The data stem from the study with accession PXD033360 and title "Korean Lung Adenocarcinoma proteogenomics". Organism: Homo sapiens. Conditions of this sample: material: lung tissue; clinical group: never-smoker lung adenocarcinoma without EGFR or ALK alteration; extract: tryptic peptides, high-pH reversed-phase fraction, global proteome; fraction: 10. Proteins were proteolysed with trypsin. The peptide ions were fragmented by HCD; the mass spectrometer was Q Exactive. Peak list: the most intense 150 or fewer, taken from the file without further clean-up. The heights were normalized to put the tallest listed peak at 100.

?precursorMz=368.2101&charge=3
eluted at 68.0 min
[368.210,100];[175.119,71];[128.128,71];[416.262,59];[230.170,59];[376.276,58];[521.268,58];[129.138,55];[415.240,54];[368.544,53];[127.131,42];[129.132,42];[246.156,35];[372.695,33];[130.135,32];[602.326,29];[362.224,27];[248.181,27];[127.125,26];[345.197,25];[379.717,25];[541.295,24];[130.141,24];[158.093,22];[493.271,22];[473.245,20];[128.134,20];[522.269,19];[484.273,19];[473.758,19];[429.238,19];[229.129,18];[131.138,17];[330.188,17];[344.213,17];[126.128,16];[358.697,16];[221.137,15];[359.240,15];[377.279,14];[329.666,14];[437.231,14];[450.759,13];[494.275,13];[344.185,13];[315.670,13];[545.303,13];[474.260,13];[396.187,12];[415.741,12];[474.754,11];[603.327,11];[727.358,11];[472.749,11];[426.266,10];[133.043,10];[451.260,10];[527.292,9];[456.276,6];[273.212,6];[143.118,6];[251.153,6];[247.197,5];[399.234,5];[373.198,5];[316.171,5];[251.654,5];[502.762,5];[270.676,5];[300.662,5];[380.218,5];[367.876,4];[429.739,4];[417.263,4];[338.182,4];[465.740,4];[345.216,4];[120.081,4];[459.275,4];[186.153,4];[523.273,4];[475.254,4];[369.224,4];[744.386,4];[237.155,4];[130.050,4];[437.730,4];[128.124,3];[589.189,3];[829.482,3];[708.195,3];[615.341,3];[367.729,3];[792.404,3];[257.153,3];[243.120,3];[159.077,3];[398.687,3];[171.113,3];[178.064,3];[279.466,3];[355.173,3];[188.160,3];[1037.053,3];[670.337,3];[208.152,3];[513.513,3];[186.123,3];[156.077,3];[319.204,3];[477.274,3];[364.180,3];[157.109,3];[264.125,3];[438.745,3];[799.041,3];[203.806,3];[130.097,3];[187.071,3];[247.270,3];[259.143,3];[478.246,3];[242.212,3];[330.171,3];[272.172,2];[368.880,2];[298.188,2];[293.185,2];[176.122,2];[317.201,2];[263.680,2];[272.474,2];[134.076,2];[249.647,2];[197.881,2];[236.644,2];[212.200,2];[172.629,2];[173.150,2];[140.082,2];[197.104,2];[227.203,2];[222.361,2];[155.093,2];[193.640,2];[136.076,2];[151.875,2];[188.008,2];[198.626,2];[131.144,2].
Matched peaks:
ion	m/z
y1+	175.119
y2+	246.156
y3+	359.240
y4+	416.262
y5+	545.303
y6+	602.326
y7++	379.717
b1+	345.197
b2++	251.153
b4++	344.185
b5+	744.386
b5++	372.695
b6++	429.238
y1-H2O+	157.109
y1-NH3+	158.093
y2-NH3+	229.129
y4-NH3+	399.234
y5-H2O+	527.292
b2-NH3+	484.273
b3-NH3+	541.295
b4-NH3+	670.337
b5-NH3+	727.358
b5-NH3++	364.180
a1+	317.201
precursor+++	368.210
intact tag	230.170
reporter ion	126.128
reporter ion	127.125
reporter ion	127.131
reporter ion	128.124
reporter ion	128.128
reporter ion	128.134
reporter ion	129.132
reporter ion	129.138
reporter ion	130.135
reporter ion	130.141
reporter ion	131.138
reporter ion	131.144
y1+ isotope	176.122
precursor+++ isotope	368.544
precursor+++ 2nd isotope	368.880
b5++ isotope	373.198
y7++ isotope	380.218
y4+ isotope	417.263
b6++ isotope	429.739
y6+ isotope	603.327
Proposed sequence: [TMT6plex]-DRGEGLAR
Est. probability: 99%
Modifications: a TMT 6/10/11-plex tag on the N-terminus
Calculated mass: 1101.6094 Da
Protein: Hematopoietic progenitor cell antigen CD34 (CD34, P28906)
Protein positions: 205-212
Taxon: Homo sapiens
Residues the ladder does not order: none